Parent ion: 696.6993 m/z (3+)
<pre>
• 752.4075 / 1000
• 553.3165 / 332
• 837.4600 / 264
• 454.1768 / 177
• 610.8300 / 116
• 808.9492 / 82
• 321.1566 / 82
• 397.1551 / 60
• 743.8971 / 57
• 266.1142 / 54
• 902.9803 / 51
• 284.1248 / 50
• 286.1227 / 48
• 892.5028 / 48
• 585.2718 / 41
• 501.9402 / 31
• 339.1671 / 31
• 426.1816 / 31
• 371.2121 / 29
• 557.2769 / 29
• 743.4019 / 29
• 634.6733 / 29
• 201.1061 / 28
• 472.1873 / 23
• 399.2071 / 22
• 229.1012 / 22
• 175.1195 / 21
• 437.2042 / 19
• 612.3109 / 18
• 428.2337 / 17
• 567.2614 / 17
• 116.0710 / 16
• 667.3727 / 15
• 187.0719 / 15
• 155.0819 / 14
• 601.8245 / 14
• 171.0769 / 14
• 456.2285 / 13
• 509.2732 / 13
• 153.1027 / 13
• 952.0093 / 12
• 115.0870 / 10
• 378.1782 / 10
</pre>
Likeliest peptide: EGPMGLP[+15.9949]GIDGRPGPIGPAGAR
Probability correct: 90%
Close rivals: n/a
Modified residues: oxidation on P7 | Elemental formula: C89H146N28O28S | Calculated mass: 2087.0582 Da | Explained intensity: 89% | Neutral mass: 2087.076 Da | Order not fixed by the main ion series: E1-G2, P7-G8, G11-R12, P13-A21
Annotation: 175.1195 y1 | 892.5028 y10 | 553.3165 y12²⁺ | 610.8300 y13²⁺ | 667.3727 y14²⁺ | 752.4075 y16²⁺ | 808.9492 y17²⁺ | 837.4600 y18²⁺ | 902.9803 y19²⁺ | 634.6733 y20³⁺ | 187.0719 b2 | 284.1248 b3 | 472.1873 b5 | 585.2718 b6 | 601.8245 y13-H2O²⁺ | 743.4019 y16-H2O²⁺ | 743.8971 y16-NH3²⁺ | 266.1142 b3-H2O | 397.1551 b4-H2O | 454.1768 b5-H2O | 567.2614 b6-H2O | 557.2769 a6 | 155.0819 internal-GP | 171.0769 internal-P[+15.9949]G | 201.1061 internal-PM-CO | 229.1012 internal-PM | 286.1227 internal-GPM | 399.2071 internal-PMGL | 612.3109 internal-P[+15.9949]GIDGR

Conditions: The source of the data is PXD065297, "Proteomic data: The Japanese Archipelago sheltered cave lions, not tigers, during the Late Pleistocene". Large felid subfossils from the Japanese Archipelago, long assumed to be tigers, were examined by ancient DNA, palaeoproteomics and radiocarbon dating to resolve their identity. Palaeoproteomics checked ancient bone peptides for lion- or tiger-diagnostic variants, using reference proteomes generated from bones of a modern museum lion and tiger; these runs are the modern reference specimens. Conditions of this sample: organism: Panthera tigris; material: bone; setting: modern museum specimen; extract: ammonium bicarbonate extraction, trypsin digestion. Proteins were subjected to digestion with trypsin. Instrument = Orbitrap Exploris 480; fragmentation = HCD.